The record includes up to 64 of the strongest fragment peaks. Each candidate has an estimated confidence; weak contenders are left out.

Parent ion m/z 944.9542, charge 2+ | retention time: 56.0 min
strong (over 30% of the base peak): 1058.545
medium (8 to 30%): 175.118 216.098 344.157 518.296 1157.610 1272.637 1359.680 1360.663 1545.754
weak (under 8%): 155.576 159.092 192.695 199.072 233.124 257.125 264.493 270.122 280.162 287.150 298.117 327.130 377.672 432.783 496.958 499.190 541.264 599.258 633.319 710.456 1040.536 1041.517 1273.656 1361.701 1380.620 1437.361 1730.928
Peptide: SQQWSDVPSLQDTIER
Estimated confidence: firm, 99%
Calculated mass: 1887.8963 Da
Precursor mass error: -1.3 ppm
Organism: Madurella mycetomatis
Stretches of unproven order: S1-Q2, P8-Q11, T13-E15
Peak identities:
175.118,y1
518.296,y4
633.319,y5
1058.545,y9
1157.610,y10
1272.637,y11
1359.680,y12
1545.754,y13
216.098,b2
344.157,b3
1040.536,y9-18
1041.517,y9-17
199.072,b2-17
327.130,b3-17
599.258,b5-18
257.125,QQ internal
541.264,PSLQD internal
159.092,imm. W

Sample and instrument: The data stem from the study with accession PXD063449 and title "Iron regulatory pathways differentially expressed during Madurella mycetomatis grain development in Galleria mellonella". Organism of origin: Madurella mycetomatis. Sample details: strain: MM55; material: mycelia; treatment: iron limitation; time: 7 days; medium: iron-deplete yeast nitrogen base with glucose and glutamine, pH 6.5; extract: SDS lysate, FASP tryptic digest. Digested with trypsin. Acquisition details: instrument Q Exactive, fragmentation HCD.